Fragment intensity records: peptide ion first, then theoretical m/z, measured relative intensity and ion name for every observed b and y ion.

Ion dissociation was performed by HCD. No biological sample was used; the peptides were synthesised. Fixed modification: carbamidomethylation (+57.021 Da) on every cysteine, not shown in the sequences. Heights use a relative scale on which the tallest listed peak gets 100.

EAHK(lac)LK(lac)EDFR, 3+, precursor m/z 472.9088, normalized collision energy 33
175.12 22 y1
322.19 100 y2
338.15 5 b3
383.69 3 y5^2
437.21 25 y3
538.26 12 b4
566.26 35 y4
608.82 1 y8^2
644.34 1 y9^2
651.35 10 b5
766.37 17 y5
879.46 3 y6
1079.57 2 y7

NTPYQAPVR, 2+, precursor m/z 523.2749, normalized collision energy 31
175.12 8 y1
216.10 21 b2
274.19 1 y2
285.67 1 y5^2
313.15 1 b3
367.20 1 y6^2
371.24 13 y3
415.73 53 y7^2
442.28 22 y4
466.25 4 y8^2
476.21 1 b4
570.34 40 y5
604.27 1 b5
675.31 1 b6
733.40 25 y6
830.45 100 y7
931.50 1 y8

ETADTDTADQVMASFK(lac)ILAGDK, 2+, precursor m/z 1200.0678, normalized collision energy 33
147.11 22 y1
231.10 9 b2
262.14 16 y2
302.13 6 b3
319.16 57 y3
390.20 94 y4
417.16 13 b4
503.28 100 y5
518.21 15 b5
616.37 46 y6
633.24 8 b6
734.28 11 b7
805.32 5 b8
816.48 33 y7
920.35 8 b9
963.55 34 y8
1048.41 6 b10
1050.58 68 y9
1121.62 47 y10
1147.47 8 b11
1252.66 88 y11
1351.73 31 y12
1479.79 12 y13
1594.81 30 y14
1665.85 18 y15
1766.90 11 y16

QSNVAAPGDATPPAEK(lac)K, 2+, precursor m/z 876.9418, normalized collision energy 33
147.11 3 y1
216.10 8 b2
330.14 15 b3
347.23 6 y2
429.21 8 b4
500.25 5 b5
571.28 5 b6
591.80 2 y11^2
627.32 3 y12^2
644.36 6 y5
741.41 100 y6
842.46 10 y7
913.50 9 y8
1028.53 3 y9
1085.55 5 y10
1182.60 71 y11
1253.64 15 y12
1324.67 10 y13

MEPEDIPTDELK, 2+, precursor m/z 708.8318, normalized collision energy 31
147.11 26 y1
260.20 9 y2
261.09 29 b2
389.24 6 y3
504.27 4 y4
578.79 48 y10^2
605.31 12 y5
643.31 1 y11^2
702.37 100 y6
815.45 16 y7
930.48 32 y8
1059.52 28 y9
1156.57 28 y10

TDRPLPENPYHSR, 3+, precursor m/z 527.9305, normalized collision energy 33
175.12 16 y1
200.11 7 y3^2
217.08 2 b2
235.62 1 b4^2
262.15 15 y2
281.64 3 y4^2
292.16 5 b5^2
330.17 48 y5^2
340.69 15 b6^2
373.18 16 b3
387.19 4 y6^2
399.21 61 y3
405.21 3 b7^2
462.23 4 b8^2
470.24 5 b4
500.24 5 y8^2
510.76 2 b9^2
562.27 40 y4
583.32 99 b5
659.33 100 y5
680.37 4 b6
683.35 1 y11^2
704.34 2 b12^2
740.87 2 y12^2
773.37 20 y6
809.42 51 b7
902.41 8 y7
923.46 49 b8
999.46 5 y8
1183.57 2 b10

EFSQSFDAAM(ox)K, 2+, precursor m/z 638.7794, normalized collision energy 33
147.11 21 y1
277.12 26 b2
294.15 39 y2
349.66 1 y6^2
364.15 4 b3
365.19 33 y3
393.18 1 y7^2
436.22 46 y4
457.21 1 y8^2
492.21 13 b4
551.25 45 y5
579.24 1 b5
698.32 45 y6
785.35 100 y7
913.41 11 y8
983.41 4 b9
1000.44 54 y9
1147.51 1 y10